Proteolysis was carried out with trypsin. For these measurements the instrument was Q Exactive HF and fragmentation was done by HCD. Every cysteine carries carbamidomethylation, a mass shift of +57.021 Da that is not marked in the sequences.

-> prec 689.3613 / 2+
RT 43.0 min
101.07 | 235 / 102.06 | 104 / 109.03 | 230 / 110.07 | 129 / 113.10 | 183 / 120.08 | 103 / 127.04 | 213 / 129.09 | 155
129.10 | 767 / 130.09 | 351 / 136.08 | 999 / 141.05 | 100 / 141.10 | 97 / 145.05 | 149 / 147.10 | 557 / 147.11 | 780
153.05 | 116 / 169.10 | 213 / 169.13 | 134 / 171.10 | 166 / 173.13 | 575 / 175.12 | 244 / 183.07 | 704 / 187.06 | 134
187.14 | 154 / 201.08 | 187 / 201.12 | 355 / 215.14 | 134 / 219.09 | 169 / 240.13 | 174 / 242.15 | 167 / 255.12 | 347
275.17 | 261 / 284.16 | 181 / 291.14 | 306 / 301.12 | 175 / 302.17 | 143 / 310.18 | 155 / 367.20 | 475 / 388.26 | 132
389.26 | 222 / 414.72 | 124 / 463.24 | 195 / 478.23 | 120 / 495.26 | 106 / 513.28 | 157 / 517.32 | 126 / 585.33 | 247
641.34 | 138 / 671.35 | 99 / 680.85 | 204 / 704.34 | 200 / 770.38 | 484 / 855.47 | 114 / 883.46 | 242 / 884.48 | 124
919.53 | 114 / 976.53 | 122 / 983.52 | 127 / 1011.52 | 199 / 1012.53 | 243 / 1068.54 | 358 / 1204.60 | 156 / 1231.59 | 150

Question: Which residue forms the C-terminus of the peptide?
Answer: K = lysine.

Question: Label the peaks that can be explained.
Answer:
immonium Q 101.07
immonium E 102.06
y1-H2O 129.10
y1-NH3 130.09
immonium Y 136.08
y1 147.11
y2 310.18
y3 367.20
y4-NH3 478.23
y4 495.26
b4 513.28
b5 641.34
p-NH3++ 680.85
b6 770.38
a7 855.47
b7 883.46
a8 983.52
b8 1011.52
b9 1068.54
b10 1231.59

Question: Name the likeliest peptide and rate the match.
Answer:
1. RNLEQEIQGYK 0.99

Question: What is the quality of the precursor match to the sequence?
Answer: The m/z calculates to 689.3597, so the error is +2.3 ppm.

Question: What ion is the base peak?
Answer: m/z 136.08: immonium Y, the immonium ion of tyrosine.